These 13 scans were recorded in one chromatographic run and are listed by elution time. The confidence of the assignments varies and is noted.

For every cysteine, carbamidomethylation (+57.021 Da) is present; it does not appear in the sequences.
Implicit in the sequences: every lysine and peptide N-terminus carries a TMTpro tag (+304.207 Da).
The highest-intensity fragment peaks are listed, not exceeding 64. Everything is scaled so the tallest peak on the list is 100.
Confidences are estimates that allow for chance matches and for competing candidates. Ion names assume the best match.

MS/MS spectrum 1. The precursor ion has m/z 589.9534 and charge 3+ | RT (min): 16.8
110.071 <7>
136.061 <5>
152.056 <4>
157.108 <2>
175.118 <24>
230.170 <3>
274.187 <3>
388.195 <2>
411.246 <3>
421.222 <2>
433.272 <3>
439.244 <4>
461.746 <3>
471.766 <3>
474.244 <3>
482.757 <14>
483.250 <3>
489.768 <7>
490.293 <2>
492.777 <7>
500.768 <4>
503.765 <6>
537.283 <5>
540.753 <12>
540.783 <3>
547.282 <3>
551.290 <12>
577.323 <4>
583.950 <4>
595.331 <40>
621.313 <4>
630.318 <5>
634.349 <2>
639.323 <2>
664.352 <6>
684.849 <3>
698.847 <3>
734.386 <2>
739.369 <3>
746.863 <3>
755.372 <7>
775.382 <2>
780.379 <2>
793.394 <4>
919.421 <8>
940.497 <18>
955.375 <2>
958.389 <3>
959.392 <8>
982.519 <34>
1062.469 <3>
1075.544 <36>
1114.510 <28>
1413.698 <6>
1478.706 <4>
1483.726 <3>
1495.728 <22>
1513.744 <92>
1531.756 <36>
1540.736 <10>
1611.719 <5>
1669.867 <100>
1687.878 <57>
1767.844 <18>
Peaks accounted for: 175.118 y1, 274.187 y2, 411.246 y3, 595.331 y5, 433.272 b1, 490.293 b2, 577.323 b3, 634.349 b4, 439.244 b6++, 503.765 b7++, 157.108 y1-H2O, 664.352 y6-H3PO4, 793.394 y7-H3PO4, 547.282 y10-H3PO4++, 1075.544 b8-H3PO4, 630.318 b10-H3PO4++, 698.847 b11-H3PO4++, 583.950 parent-H2O+++, 1767.844 parent, 388.195 int SGSR, 421.222 int PSHV, 110.071 H immonium
Sequences that fit:
1. QGSGSRQ[Deamidated]S[Phospho]PSHVR, probability 90%

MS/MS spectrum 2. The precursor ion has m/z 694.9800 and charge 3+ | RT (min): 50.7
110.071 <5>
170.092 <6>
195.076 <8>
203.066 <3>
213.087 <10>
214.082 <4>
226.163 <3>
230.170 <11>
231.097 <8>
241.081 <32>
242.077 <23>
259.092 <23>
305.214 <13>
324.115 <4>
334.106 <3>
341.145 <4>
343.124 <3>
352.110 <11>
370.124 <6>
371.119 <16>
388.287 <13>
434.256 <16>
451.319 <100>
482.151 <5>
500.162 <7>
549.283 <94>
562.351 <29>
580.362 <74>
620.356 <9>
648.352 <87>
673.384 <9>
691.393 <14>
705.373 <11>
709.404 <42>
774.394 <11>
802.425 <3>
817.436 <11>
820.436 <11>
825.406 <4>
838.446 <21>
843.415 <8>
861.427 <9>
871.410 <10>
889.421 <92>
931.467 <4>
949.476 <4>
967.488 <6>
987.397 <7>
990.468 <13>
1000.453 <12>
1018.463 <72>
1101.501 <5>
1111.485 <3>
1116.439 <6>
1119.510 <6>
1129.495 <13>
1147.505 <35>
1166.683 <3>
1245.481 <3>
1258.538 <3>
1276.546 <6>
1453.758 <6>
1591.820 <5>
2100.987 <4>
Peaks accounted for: 451.319 y1, 226.163 y1++, 580.362 y2, 709.404 y3, 838.446 y4, 967.488 y5, 434.256 b1, 549.283 b2, 648.352 b3, 705.373 b4, 987.397 b6, 1116.439 b7, 1245.481 b8, 562.351 y2-H2O, 691.393 y3-H2O, 820.436 y4-H2O, 949.476 y5-H2O, 774.394 b5-H3PO4, 889.421 b6-H3PO4, 1018.463 b7-H3PO4, 1147.505 b8-H3PO4, 1276.546 b9-H3PO4, 620.356 a3, 231.097 int EE-CO, 241.081 int EE-H2O, 259.092 int EE, 305.214 intact tag
Sequences that fit:
1. EDVGS[Phospho]DEEEEEK, probability 99%

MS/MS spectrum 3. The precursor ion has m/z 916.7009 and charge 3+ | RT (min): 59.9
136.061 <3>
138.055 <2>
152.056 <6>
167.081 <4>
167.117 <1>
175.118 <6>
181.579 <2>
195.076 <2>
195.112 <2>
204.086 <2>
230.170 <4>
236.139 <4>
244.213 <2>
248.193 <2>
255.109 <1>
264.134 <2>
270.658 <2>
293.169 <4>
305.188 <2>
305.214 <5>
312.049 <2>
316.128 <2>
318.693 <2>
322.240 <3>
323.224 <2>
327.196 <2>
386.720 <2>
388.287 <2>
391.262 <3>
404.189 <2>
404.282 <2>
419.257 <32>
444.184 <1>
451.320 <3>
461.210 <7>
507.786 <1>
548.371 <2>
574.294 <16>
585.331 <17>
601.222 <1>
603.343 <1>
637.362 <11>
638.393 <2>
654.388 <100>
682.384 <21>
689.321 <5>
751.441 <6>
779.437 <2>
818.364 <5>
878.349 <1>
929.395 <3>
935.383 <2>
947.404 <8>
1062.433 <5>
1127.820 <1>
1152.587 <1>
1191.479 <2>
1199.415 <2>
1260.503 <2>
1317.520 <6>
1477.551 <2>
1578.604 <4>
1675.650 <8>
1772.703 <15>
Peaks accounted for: 175.118 y1, 404.189 y4, 461.210 y5, 574.294 y6, 689.321 y7, 818.364 y8, 947.404 y9, 1062.433 y10, 1191.479 y11, 419.257 b1, 444.184 y5-NH3, 929.395 y9-H2O, 1260.503 y12-H3PO4, 1317.520 y13-H3PO4, 1477.551 y14-H3PO4, 1578.604 y15-H3PO4, 1675.650 y16-H3PO4, 1772.703 y17-H3PO4, 935.383 y18-H3PO4++, 585.331 b3-H3PO4, 682.384 b4-H3PO4, 779.437 b5-H3PO4, 391.262 a1, 167.117 int PP-CO, 195.112 int PP, 305.214 intact tag
Sequences that fit:
1. NPS[Phospho]PPPPTCGS[Phospho]EDEEDLGGGDR at M+1, probability 98%

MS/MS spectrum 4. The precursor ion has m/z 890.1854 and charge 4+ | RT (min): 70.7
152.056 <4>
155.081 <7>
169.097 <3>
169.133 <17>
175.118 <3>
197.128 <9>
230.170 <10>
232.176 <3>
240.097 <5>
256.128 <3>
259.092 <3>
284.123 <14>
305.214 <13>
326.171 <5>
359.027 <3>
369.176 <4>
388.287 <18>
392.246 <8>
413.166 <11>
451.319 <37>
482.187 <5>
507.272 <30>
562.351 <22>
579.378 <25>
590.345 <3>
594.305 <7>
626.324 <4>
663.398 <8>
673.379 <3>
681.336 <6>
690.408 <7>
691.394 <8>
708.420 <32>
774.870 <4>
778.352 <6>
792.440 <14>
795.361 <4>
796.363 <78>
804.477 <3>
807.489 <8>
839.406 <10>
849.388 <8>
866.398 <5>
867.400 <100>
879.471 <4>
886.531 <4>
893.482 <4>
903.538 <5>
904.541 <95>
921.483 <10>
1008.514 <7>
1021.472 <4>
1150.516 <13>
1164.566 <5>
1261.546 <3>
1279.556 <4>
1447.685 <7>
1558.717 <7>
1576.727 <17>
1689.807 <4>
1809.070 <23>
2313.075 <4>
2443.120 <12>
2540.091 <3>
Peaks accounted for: 451.319 y1, 579.378 y2, 708.420 y3, 807.489 y4, 904.541 y5, 1809.070 y10, 392.246 b1, 507.272 b2, 562.351 y2-NH3, 690.408 y3-H2O, 691.394 y3-NH3, 886.531 y5-H2O, 778.352 b5-H3PO4, 849.388 b6-H3PO4, 1261.546 b10-H3PO4, 2443.120 b18-H3PO4, 155.081 int PG, 169.097 int AP, 169.133 int PV-CO, 197.128 int PV, 259.092 int EE, 284.123 int DAP, 326.171 int PVE, 413.166 int PGEE, 663.398 int TEK, 792.440 int ETEK, 804.477 int EKEI, 305.214 intact tag
Sequences that fit:
1. SN[Deamidated]S[Phospho]SDAPGEESSSETEKEIPVEQK, probability 90%

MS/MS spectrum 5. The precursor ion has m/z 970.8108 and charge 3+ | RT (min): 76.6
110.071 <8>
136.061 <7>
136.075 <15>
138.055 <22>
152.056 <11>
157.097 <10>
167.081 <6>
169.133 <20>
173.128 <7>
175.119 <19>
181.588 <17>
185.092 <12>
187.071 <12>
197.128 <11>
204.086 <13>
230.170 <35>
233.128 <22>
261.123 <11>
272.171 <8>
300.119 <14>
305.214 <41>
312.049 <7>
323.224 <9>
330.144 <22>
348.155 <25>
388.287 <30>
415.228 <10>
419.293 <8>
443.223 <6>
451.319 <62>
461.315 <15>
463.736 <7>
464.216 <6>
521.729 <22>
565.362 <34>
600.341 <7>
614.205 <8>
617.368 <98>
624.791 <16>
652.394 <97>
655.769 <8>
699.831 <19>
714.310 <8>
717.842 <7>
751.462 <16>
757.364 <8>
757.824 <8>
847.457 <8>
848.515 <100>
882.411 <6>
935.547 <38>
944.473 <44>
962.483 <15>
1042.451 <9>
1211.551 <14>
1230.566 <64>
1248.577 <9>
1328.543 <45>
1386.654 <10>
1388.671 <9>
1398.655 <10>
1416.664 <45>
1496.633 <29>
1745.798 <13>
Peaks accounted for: 451.319 y1, 565.362 y2, 652.394 y3, 751.462 y4, 848.515 y5, 935.547 y6, 461.315 b1, 464.216 b5++, 1042.451 b6, 521.729 b6++, 1328.543 b9, 714.310 b10++, 757.824 b11++, 617.368 b3-H3PO4, 415.228 b5-H3PO4++, 944.473 b6-H3PO4, 1230.566 b9-H3PO4, 655.769 b9-H2O++, 1416.664 b11-H3PO4, 1496.633 b11-H2O, 757.364 b12-H3PO4++, 882.411 b14-H3PO4++, 157.097 int SP-CO, 167.081 int SP-H2O, 169.133 int PV-CO, 185.092 int SP, 197.128 int PV, 233.128 int PY-CO, 261.123 int PY, 330.144 int SPY-H2O, 348.155 int SPY, 614.205 int PDDGND, 136.075 Y immonium, 305.214 intact tag
Sequences that fit:
1. RSS[Phospho]PDDGNDVSPYSLSPVSNK at M+1, probability 85%
2. RS[Phospho]SPDDGNDVSPYSLSPVSNK at M+1, probability 15%

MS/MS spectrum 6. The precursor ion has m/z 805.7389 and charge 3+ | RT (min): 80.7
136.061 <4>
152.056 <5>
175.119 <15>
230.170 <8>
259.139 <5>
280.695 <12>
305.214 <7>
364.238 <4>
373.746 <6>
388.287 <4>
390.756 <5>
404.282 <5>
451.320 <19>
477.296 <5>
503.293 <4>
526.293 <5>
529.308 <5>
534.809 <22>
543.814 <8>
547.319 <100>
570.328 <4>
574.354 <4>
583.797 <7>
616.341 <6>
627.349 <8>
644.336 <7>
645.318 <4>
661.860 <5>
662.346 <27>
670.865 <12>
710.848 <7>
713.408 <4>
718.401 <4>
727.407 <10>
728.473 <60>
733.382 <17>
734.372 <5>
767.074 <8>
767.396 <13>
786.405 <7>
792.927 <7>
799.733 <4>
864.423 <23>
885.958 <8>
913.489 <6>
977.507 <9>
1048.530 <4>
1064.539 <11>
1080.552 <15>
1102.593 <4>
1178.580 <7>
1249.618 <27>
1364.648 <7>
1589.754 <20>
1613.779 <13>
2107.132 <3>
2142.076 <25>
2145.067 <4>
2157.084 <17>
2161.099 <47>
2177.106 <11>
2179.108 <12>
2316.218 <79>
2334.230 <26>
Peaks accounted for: 175.119 y1, 547.319 y5, 662.346 y6, 733.382 y7, 864.423 y8, 977.507 y9, 404.282 b1, 280.695 b2++, 373.746 b4++, 543.814 b7++, 259.139 y2-NH3, 529.308 y5-H2O, 644.336 y6-H2O, 645.318 y6-NH3, 728.473 b4-H2O, 477.296 b6-H2O++, 534.809 b7-H2O++, 570.328 b8-H2O++, 627.349 b9-H2O++, 670.865 b10-H3PO4++, 710.848 b10-H2O++, 727.407 b11-H3PO4++, 767.396 b11-H2O++, 792.927 b12-H3PO4++, 885.958 b14-H3PO4++, 799.733 parent-H2O+++, 305.214 intact tag
Sequences that fit:
1. VRVSPQDANS[Phospho]LMAN[Deamidated]GTLTR, probability 90%

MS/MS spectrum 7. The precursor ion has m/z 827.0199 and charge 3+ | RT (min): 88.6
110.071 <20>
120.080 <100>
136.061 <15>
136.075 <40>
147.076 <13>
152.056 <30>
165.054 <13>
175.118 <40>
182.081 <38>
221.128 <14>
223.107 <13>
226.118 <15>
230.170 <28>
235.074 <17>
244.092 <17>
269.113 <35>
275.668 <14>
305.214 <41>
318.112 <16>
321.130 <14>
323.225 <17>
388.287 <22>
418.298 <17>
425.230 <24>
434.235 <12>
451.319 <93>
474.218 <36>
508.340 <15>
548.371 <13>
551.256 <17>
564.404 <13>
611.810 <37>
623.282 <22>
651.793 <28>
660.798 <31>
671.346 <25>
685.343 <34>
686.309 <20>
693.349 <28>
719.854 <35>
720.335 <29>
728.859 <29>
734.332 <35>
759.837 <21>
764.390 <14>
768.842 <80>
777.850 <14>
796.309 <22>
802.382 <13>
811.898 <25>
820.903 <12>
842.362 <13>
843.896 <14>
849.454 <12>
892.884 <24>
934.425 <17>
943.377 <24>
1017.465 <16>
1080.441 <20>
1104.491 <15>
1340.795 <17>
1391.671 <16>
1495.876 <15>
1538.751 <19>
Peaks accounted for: 182.081 y1, 269.113 y2, 474.218 b5++, 660.798 b10++, 734.332 b11++, 777.850 b12++, 849.454 b5-H3PO4, 425.230 b5-H3PO4++, 551.256 b7-H2O++, 623.282 b9-H2O++, 611.810 b10-H3PO4++, 651.793 b10-H2O++, 728.859 b12-H3PO4++, 768.842 b12-H2O++, 802.382 b13-H3PO4++, 842.362 b13-H2O++, 892.884 b14-H2O++, 235.074 int SM[Oxidation], 120.080 F immonium, 136.075 Y immonium, 305.214 intact tag
Sequences that fit:
1. RGS[Phospho]FDATGSGFSM[Oxidation]TFSSSSY, probability 60%
2. RGSFDATGS[Phospho]GFSM[Oxidation]TFSSSSY, probability 20%
3. RGSFDAT[Phospho]GSGFSM[Oxidation]TFSSSSY, probability 5%

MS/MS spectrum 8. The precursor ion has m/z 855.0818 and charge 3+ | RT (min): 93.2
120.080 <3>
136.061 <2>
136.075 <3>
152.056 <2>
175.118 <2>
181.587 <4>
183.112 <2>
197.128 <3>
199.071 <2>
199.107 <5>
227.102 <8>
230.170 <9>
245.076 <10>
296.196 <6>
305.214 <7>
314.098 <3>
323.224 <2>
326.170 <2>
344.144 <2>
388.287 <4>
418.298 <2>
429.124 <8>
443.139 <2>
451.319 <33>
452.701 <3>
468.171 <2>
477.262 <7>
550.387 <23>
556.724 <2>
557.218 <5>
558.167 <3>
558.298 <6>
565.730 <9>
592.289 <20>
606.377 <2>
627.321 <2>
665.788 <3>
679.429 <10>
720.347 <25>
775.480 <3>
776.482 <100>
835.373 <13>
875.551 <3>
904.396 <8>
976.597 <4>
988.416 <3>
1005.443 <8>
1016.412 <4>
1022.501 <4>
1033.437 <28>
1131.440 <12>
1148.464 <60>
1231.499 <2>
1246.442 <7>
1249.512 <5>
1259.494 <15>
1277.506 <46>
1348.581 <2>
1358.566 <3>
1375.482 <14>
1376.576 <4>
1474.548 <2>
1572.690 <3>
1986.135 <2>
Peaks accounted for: 451.319 y1, 550.387 y2, 679.429 y3, 776.482 y4, 875.551 y5, 976.597 y6, 477.262 b2, 592.289 b3, 720.347 b4, 835.373 b5, 1246.442 b8, 1375.482 b9, 1474.548 b10, 904.396 b6-H3PO4, 1033.437 b7-H3PO4, 1148.464 b8-H3PO4, 1277.506 b9-H3PO4, 1376.576 b10-H3PO4, 197.128 int VP, 199.107 int PE-CO, 227.102 int PE, 245.076 int ED, 326.170 int VPE, 344.144 int DEV, 305.214 intact tag
Sequences that fit:
1. GDDQDS[Phospho]EDEVLTVPEVK, probability 99%

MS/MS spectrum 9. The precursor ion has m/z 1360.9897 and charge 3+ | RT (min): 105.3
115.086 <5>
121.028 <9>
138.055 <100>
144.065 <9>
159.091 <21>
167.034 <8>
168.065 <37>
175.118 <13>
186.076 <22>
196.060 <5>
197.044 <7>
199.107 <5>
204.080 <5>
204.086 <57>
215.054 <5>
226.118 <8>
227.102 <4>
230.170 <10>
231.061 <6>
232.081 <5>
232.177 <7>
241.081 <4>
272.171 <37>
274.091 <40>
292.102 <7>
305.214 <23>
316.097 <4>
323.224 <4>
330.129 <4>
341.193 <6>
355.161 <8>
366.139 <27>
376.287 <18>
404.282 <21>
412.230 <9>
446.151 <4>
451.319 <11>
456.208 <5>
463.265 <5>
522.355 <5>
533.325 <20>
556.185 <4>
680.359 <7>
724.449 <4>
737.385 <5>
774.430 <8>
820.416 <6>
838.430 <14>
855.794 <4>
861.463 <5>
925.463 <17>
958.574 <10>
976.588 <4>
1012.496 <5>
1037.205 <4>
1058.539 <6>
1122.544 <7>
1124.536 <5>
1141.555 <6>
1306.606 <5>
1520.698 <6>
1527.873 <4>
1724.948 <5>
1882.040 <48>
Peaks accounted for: 175.118 y1, 272.171 y2, 404.282 b1, 533.325 b2, 680.359 b3, 737.385 b4, 838.430 b5, 925.463 b6, 1012.496 b7, 341.193 y3-H3PO4, 412.230 y4-H3PO4, 958.574 y6-H3PO4, 1882.040 y14-H3PO4, 774.430 b5-CH4SO, 820.416 b5-H2O, 861.463 b6-CH4SO, 1122.544 b8-H2O, 376.287 a1, 330.129 int DVD, 355.161 int PQE, 456.208 int PQET, 159.091 W immonium, 305.214 intact tag
Sequences that fit:
1. VEM[Oxidation]GTSSQNDVDMSWIPQETLNQINKAS[Phospho]PR at M+1, probability 90%

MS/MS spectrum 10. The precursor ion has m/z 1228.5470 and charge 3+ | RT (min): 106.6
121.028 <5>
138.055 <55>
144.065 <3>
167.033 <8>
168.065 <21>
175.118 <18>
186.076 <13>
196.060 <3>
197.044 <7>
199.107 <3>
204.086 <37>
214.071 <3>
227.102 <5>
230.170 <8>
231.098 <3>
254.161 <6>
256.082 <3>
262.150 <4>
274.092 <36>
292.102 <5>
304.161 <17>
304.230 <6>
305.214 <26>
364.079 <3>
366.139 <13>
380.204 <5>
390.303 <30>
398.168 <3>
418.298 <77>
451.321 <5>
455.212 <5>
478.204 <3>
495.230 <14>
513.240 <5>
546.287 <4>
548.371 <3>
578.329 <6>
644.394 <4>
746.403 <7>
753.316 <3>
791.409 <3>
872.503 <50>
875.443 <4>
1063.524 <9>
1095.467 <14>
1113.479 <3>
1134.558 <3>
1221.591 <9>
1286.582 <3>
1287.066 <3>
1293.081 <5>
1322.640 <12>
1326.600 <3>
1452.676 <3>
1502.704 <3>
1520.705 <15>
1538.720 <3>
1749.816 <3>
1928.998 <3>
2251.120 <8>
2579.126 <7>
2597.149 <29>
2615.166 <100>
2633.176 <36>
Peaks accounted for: 175.118 y1, 304.161 y2, 546.287 y4, 746.403 y6, 875.443 y7, 1063.524 y9, 1134.558 y10, 1221.591 y11, 1322.640 y12, 418.298 b1, 644.394 b3, 872.503 b5, 1520.705 y14-H3PO4, 390.303 a1, 455.212 int PELD, 305.214 intact tag
Sequences that fit:
1. LPELDPRGS[Phospho]DEENLDS[Phospho]ETSASTESLLEER at M+1, probability 90%

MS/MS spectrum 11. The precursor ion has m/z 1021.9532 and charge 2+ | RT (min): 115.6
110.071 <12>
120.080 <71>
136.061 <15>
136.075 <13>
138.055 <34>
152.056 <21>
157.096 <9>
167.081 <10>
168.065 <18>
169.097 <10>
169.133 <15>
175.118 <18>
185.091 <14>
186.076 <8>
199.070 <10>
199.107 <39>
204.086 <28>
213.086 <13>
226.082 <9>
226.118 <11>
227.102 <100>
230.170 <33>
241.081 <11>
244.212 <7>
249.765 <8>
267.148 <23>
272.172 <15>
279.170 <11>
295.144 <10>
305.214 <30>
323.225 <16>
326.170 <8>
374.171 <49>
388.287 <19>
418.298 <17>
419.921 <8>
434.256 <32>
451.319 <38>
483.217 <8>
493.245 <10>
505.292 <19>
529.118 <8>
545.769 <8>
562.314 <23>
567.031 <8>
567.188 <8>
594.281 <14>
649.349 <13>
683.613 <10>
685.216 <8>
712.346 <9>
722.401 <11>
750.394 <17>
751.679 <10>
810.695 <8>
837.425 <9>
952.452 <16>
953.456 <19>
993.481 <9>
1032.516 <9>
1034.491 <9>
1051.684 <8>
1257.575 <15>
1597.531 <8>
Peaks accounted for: 279.170 y2, 434.256 b1, 505.292 b2, 562.314 b3, 649.349 b4, 750.394 b5, 837.425 b6, 952.452 b7, 722.401 a5, 120.080 F immonium, 305.214 intact tag, 953.456 b7 isotope
Sequences that fit:
1. EAGSTSDS[Phospho]PSSPEFFL at M+1, probability 45%
2. EAGSTSDSPSS[Phospho]PEFFL at M+1, probability 40%
3. anything else, probability 15%

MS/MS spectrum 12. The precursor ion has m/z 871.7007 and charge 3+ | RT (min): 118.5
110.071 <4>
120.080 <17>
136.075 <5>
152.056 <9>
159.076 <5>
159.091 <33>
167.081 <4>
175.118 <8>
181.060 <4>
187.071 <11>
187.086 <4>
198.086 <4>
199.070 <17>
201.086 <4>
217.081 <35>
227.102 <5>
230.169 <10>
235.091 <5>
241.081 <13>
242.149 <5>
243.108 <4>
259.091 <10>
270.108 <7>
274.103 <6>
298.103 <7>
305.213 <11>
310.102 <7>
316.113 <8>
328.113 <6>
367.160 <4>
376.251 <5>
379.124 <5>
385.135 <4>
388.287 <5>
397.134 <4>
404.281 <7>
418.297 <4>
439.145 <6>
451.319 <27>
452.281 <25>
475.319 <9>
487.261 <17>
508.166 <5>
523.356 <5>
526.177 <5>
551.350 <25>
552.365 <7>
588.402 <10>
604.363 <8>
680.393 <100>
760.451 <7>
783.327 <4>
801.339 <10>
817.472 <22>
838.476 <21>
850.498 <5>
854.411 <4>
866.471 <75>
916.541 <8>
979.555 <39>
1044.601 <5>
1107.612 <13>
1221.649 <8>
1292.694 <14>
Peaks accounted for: 235.091 y2, 452.281 b1, 551.350 b2, 680.393 b3, 866.471 b4, 979.555 b5, 1107.612 b6, 1221.649 b7, 1292.694 b8, 217.081 y2-H2O, 523.356 a2, 838.476 a4, 159.076 int EG-CO, 187.071 int EG, 201.086 int AE, 241.081 int EE-H2O, 242.149 int LQ, 243.108 int QN, 259.091 int EE, 298.103 int EGE-H2O, 316.113 int EGE, 120.080 F immonium, 159.091 W immonium, 305.213 intact tag
Sequences that fit:
1. FVEWLQNAEEESES[Phospho]EGEES at M+1, probability 50%
2. FVEWLQNAEEES[Phospho]ESEGEES at M+1, probability 40%

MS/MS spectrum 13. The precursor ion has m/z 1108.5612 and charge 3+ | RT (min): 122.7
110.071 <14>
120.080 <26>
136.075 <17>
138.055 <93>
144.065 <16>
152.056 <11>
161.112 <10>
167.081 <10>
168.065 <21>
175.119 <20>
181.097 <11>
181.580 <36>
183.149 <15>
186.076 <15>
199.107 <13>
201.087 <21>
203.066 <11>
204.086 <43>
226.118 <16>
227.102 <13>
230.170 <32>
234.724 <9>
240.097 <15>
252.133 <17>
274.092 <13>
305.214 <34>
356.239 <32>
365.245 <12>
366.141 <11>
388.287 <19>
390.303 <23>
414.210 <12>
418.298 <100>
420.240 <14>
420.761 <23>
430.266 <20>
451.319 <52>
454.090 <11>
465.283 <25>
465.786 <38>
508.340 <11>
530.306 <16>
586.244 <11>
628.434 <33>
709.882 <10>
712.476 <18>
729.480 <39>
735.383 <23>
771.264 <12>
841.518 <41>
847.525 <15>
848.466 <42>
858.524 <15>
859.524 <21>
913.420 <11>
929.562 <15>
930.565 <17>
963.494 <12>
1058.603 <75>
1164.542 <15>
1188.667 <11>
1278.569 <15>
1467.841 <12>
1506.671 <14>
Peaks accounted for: 175.119 y1, 1278.569 y11, 418.298 b1, 628.434 b3, 729.480 b4, 858.524 b5, 929.562 b6, 1058.603 b7, 414.210 y3-NH3, 390.303 a1, 366.141 int IAT[Phospho], 305.214 intact tag, 859.524 b5 isotope, 930.565 b6 isotope
Sequences that fit:
1. LPLTEAELALIAT[Phospho]PPEDSDMASLQQQR at M+2, probability 80%
2. LPLTEAELALIATPPEDS[Phospho]DMASLQQQR at M+2, probability 5%
3. anything else, probability 15%

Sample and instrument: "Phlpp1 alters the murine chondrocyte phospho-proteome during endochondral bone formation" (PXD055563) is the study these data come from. Sample from Mus musculus. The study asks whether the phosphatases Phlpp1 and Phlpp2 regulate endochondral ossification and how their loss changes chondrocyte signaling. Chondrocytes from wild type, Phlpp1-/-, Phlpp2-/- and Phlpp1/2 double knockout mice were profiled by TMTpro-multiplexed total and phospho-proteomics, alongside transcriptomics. Sample conditions: material: chondrocytes; extract: phosphopeptide enriched (Fe-NTA); fraction: 08. Proteins were subjected to digestion with trypsin. MS instrument: Orbitrap Fusion Lumos.